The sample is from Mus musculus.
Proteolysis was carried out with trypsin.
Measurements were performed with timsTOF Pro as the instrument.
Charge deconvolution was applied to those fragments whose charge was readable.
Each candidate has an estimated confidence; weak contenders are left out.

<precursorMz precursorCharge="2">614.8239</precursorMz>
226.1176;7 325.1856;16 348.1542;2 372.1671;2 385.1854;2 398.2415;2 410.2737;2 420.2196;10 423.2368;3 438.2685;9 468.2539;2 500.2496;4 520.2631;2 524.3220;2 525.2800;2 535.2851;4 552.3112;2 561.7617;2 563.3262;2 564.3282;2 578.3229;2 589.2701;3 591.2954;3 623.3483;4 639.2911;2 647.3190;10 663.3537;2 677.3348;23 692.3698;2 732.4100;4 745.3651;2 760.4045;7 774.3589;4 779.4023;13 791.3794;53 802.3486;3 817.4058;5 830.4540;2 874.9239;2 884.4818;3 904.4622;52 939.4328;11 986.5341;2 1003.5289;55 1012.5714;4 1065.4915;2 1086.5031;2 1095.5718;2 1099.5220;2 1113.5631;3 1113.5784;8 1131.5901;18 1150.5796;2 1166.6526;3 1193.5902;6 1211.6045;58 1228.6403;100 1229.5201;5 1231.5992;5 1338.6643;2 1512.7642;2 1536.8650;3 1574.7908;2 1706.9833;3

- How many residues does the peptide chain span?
  Number of residues: 11.

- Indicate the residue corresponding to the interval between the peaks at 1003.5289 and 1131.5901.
  With a residue mass of 128.0586, glutamine (Q) matches the gap of 128.0612.

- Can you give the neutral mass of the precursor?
  The neutral mass is 1227.633 Da, from (m/z − 1.00728) × 2.

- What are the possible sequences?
  PQVLNAWSTGR, probability 99%

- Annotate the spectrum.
    226.1176 b2
  325.1856 b3
  372.1671 int(NAW)
  398.2415 int(VLNA)
  410.2737 a4
  420.2196 y4
  438.2685 b4
  535.2851 b5-NH3
  552.3112 b5
  589.2701 y5-NH3
  623.3483 b6
  677.3348 y6
  774.3589 y7-NH3
  791.3794 y7
  904.4622 y8
  1003.5289 y9
  1113.5784 y10-H2O
  1131.5901 y10
  1228.6403 precursor

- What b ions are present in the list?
  b2, b3, b4, b5 and b6.

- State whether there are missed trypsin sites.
  The peptide contains none.

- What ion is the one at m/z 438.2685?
  The ion observed at m/z 438.2685 is b4. It represents the first 4 residues (PQVL), charge 1+.

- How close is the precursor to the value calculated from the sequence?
  Calc. m/z 614.8253, error -2.3 ppm.